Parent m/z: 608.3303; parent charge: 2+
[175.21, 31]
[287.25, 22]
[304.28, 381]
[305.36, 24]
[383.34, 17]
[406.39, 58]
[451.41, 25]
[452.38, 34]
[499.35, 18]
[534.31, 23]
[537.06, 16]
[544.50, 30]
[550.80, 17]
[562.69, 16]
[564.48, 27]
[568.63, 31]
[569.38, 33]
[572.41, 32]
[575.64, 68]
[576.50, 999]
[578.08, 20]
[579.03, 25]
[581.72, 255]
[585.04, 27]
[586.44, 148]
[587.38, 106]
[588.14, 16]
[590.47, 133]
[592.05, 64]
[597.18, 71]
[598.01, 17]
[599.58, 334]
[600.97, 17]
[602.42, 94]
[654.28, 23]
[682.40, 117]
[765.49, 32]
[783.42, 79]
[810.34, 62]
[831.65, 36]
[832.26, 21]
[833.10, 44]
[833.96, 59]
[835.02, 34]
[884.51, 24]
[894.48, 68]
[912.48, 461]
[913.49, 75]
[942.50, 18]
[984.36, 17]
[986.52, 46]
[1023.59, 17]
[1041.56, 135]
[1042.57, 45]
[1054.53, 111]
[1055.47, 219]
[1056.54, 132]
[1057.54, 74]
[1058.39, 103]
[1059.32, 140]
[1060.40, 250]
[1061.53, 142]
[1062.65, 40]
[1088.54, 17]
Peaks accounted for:
ion	m/z
b5	912.48
y2	304.28
p-H2O++	599.58
b6	1041.56
b3	682.40
b4	783.42
b5 isotope	913.49
b5-H2O	894.48
y6	810.34
b1	406.39
b6 isotope	1042.57
b2	569.38
b4-H2O	765.49
y1	175.21
a5	884.51
y4	534.31
Suggested sequence: (+304.21)-TYITEER
ID confidence: near certain
Molecular formula: C47[13C]7H87N11[15N]2O18
Mass error: -0.6 ppm
Share of listed intensity explained: 33%
Cleavages seen: 6 of 6
Protein match: MAX gene-associated protein (MGA, Q8IWI9)
Protein positions: 1010-1016
Species: Homo sapiens

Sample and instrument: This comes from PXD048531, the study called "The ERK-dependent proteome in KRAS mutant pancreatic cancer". The sample is from Homo sapiens. The peptides come from proteins digested with trypsin. Which instrument and fragmentation? Orbitrap Fusion Lumos and CID. Expect fragment mass errors of up to 0.5 m/z.